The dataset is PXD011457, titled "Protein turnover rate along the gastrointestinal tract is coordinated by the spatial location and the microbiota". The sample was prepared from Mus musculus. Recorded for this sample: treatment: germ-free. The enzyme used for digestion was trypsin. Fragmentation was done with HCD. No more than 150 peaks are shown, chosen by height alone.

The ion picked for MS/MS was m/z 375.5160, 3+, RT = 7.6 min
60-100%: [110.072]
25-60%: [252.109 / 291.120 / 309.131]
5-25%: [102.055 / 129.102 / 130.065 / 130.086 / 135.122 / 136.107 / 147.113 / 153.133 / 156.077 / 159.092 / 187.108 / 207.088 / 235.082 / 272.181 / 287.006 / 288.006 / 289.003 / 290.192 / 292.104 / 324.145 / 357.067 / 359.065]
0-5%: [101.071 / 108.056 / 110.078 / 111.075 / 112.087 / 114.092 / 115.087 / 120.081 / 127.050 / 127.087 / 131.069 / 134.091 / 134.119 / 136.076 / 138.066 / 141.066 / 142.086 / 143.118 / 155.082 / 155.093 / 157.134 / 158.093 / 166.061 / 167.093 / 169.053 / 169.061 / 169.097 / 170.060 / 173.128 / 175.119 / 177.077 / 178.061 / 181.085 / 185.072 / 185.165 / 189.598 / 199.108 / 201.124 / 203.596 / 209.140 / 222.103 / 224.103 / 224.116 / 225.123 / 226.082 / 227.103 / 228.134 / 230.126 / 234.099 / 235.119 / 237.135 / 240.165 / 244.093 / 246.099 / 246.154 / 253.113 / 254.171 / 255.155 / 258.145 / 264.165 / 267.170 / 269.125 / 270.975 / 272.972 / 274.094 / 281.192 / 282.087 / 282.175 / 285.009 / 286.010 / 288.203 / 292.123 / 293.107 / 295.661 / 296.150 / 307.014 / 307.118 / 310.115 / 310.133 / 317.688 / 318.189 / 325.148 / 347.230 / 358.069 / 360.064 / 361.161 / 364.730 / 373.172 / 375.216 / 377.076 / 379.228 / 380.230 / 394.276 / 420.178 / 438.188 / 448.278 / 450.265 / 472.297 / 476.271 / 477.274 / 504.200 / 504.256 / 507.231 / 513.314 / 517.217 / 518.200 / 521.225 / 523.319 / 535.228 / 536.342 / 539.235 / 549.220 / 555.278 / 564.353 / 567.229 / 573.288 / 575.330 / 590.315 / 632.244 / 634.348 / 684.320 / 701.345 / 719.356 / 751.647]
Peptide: HNGPENWHK[Label:13C(6)] (prob. 0.99)
Formula: C43[13C]6H67N17O14; Intensity explained: 62%; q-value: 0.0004; Observed mass: 1123.526 Da
Peak assignments:
153.133  y1
290.192  y2
476.271  y3
590.315  y4
295.661  y4(2+)
719.356  y5
252.109  b2
309.131  b3
203.596  b4(2+)
535.228  b5
135.122  y1-H2O
136.107  y1-NH3
272.181  y2-H2O
230.126  y3-NH3(2+)
573.288  y4-NH3
701.345  y5-H2O
234.099  b2-H2O
235.082  b2-NH3
291.120  b3-H2O
292.104  b3-NH3
517.217  b5-H2O
518.200  b5-NH3
632.244  b6-NH3
224.116  a2
507.231  a5
127.087  int. GP-CO
155.082  int. GP
199.108  int. PE-CO
226.082  int. EN-H2O
227.103  int. PE
244.093  int. EN
269.125  int. NGP
296.150  int. WH-CO
324.145  int. WH
438.188  int. NWH
567.229  int. ENWH
102.055  imm(E)
110.072  imm(H)
159.092  imm(W)
111.075  imm(H)+i
253.113  b2+i
292.123  b3-H2O+i
293.107  b3-NH3+i
310.133  b3+i
325.148  int. WH+i
477.274  y3+i